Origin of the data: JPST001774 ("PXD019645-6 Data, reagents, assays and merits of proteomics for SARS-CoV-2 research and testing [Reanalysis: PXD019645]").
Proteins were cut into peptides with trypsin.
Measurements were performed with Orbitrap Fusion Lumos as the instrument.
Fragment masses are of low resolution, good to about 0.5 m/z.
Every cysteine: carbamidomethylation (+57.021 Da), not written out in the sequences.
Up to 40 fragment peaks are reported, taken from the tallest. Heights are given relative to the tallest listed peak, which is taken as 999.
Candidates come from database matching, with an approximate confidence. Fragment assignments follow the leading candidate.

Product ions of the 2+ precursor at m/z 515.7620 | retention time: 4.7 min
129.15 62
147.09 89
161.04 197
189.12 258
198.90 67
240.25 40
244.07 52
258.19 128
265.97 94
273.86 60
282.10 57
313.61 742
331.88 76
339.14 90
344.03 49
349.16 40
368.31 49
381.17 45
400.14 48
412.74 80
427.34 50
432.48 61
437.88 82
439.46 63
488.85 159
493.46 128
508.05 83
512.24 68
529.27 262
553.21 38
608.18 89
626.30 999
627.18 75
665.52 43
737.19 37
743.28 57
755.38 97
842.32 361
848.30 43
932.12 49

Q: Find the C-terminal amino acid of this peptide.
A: Arginine, i.e. R.

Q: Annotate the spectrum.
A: y6 = 626.30, y6++ = 313.61, y8 = 842.32, y5 = 529.27, b2 = 189.12, a2 = 161.04, b3-H2O = 258.19, y7 = 755.38, y8-H2O++ = 412.74, y6 M+1 = 627.18, y5-NH3 = 512.24, b8 = 743.28

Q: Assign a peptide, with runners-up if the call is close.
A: TSSEPPSGLR
Confidence: 0.99

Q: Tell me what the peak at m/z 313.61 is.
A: The m/z 313.61 peak is y6++, meaning the last 6 residues (PPSGLR), charge 2+.

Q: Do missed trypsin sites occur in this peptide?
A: Zero missed sites.

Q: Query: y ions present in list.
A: y5, y6, y7 and y8.